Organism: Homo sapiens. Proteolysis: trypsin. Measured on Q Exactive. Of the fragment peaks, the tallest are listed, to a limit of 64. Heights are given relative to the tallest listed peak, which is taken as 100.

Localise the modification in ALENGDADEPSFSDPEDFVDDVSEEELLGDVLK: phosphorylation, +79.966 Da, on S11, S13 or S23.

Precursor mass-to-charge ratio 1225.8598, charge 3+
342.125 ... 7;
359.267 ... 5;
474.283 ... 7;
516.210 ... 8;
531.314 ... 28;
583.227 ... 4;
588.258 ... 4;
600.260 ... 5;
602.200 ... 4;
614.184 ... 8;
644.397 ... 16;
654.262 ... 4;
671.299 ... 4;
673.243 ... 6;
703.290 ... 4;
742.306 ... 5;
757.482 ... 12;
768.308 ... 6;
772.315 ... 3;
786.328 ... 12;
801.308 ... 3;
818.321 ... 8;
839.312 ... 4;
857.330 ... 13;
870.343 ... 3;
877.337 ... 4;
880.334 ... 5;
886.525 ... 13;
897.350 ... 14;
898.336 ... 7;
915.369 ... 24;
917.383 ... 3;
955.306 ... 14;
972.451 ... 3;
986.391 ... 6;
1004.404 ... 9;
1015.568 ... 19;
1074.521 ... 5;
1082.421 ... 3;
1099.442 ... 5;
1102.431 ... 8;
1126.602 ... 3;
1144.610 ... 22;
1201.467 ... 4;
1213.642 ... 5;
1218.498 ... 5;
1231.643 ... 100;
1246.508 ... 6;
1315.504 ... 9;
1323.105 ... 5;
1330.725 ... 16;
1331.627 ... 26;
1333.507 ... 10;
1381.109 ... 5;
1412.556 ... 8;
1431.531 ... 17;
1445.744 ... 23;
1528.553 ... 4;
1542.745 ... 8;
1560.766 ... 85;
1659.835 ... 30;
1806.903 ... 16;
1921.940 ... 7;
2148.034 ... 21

The modification is located at S13, i.e. ALENGDADEPSFS(+79.97)DPEDFVDDVSEEELLGDVLK. With the modification on S13 there is a fit to b11+ at 1099.442 and b12+ at 1246.508; with it on S11 there is not. The signal assigned to y11+ at 1231.643, y14+ at 1560.766 and y15+ at 1659.835 is compatible with S13 and not with S23.

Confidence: highly likely, 85%
Also possible: ALENGDADEPS(+79.97)FSDPEDFVDDVSEEELLGDVLK [less likely, 10%]
Annotated peaks, assuming the first: y3+ = 359.267, y5+ = 531.314, y6+ = 644.397, y7+ = 757.482, y8+ = 886.525, y9+ = 1015.568, y10+ = 1144.610, y11+ = 1231.643, y12+ = 1330.725, y13+ = 1445.744, y14+ = 1560.766, y15+ = 1659.835, y16+ = 1806.903, y17+ = 1921.940, y19+ = 2148.034, y19++ = 1074.521, y24++ = 1381.109, b6+ = 600.260, b7+ = 671.299, b8+ = 786.328, b9+ = 915.369, b11+ = 1099.442, b12+ = 1246.508, b14+ = 1528.553, y10-H2O+ = 1126.602, y11-H2O+ = 1213.642, y14-H2O+ = 1542.745, b6-NH3+ = 583.227, b8-H2O+ = 768.308, b9-H2O+ = 897.350, b9-NH3+ = 898.336, b11-NH3+ = 1082.421, int. PSFS(+79.97)D = 614.184, int. PEDFVD = 703.290